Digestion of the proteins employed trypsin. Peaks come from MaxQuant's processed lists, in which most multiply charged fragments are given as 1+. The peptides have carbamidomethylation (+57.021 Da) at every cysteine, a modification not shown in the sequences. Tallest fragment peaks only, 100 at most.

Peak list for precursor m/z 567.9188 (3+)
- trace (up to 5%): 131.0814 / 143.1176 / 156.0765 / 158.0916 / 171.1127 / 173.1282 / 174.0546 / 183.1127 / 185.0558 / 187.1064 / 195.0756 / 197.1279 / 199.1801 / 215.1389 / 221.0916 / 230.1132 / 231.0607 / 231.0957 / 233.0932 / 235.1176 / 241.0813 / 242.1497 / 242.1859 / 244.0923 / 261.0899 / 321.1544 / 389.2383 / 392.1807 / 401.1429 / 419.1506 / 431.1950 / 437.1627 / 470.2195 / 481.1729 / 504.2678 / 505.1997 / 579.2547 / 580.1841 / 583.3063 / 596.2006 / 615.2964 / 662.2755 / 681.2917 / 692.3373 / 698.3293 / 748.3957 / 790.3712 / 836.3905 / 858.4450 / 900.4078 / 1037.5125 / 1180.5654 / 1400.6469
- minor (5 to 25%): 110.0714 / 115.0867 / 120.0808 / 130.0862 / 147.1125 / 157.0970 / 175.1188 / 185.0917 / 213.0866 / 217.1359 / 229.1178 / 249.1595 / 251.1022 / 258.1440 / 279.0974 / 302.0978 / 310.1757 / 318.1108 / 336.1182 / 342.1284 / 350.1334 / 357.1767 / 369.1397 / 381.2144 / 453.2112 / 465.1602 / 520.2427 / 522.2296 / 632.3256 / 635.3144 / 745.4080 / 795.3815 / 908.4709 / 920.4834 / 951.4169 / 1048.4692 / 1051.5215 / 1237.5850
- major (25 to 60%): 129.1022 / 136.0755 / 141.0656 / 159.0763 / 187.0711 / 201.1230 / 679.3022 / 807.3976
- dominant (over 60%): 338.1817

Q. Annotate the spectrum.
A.
y2: 338.1817
y5: 679.3022
imm Y: 136.0755
b2: 187.0711
y6: 807.3976
a2: 159.0763
int. DY-28: 251.1022
int. GEM: 318.1108
y1: 175.1188
b3: 302.0978
y7: 920.4834
y10: 1237.5850
y8: 1051.5215
int. YGE: 350.1334
int. DY: 279.0974
b4: 465.1602
int. DYG: 336.1182
int. PED: 342.1284
y3: 453.2112
int. IK: 242.1859
int. YG: 221.0916
int. EM: 261.0899
y11: 1400.6469
int. DD: 231.0607
y2-17: 321.1544
y1-17: 158.0916
int. YGEM: 481.1729
y9: 1180.5654
y5-17: 662.2755
int. EM-28: 233.0932
y6-17: 790.3712
a4: 437.1627
int. GEMI: 431.1950

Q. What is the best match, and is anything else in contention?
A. ADDYGEMIKPEDYR
Est. probability: 0.99

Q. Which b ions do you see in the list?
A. b2, b3 and b4.

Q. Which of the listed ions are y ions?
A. y1, y2, y3, y5, y6, y7, y8, y9, y10 and y11.